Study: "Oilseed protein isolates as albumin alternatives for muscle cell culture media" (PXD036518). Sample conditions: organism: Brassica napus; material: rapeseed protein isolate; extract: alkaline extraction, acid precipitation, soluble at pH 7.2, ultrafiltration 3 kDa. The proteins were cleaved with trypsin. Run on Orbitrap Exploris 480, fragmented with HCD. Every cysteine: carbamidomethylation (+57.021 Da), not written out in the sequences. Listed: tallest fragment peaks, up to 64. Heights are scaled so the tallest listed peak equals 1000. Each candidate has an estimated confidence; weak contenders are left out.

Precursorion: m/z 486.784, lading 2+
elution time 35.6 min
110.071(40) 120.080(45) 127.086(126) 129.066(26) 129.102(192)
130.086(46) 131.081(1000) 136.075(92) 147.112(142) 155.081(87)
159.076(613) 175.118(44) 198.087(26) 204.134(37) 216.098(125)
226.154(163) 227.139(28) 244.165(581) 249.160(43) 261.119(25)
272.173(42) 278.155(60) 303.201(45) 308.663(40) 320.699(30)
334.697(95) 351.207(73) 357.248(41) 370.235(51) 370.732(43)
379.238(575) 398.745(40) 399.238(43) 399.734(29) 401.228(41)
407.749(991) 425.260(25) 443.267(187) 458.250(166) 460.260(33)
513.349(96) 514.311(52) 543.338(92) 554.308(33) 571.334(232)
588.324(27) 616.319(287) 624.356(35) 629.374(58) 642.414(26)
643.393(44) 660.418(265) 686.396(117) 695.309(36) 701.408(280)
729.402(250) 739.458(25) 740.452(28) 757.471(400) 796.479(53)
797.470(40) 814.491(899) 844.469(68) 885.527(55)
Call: SAGPFRIPK
Probability correct: 99%
Calculated mass: 971.5553 Da; Intensity explained: 83%; Bond coverage: 8 of 8; Neutral mass: 971.553 Da; Order not fixed by the main ion series: none
Peak identities:
* 131.081 = a2
* 407.749 = y7²⁺
* 814.491 = y7
* 159.076 = b2
* 244.165 = y2
* 379.238 = y6²⁺
* 757.471 = y6
* 616.319 = b6
* 701.408 = a7
* 660.418 = y5
* 729.402 = b7
* 129.102 = y1-H2O
* 443.267 = y8²⁺
* 458.250 = internal GPFR
* 226.154 = y2-H2O
* 147.112 = y1
* 127.086 = internal GP-CO
* 216.098 = b3
* 513.349 = y4
* 155.081 = internal GP
* 885.527 = y8
* 514.311 = internal PFRI
* 130.086 = y1-NH3
* 120.080 = imm F
* 643.393 = y5-NH3
* 399.238 = y7-NH3²⁺
* 401.228 = internal PFR
* 357.248 = y3
* 797.470 = y7-NH3
* 308.663 = b6²⁺
* 227.139 = y2-NH3
* 588.324 = a6
* 198.087 = b3-H2O
* 129.066 = internal AG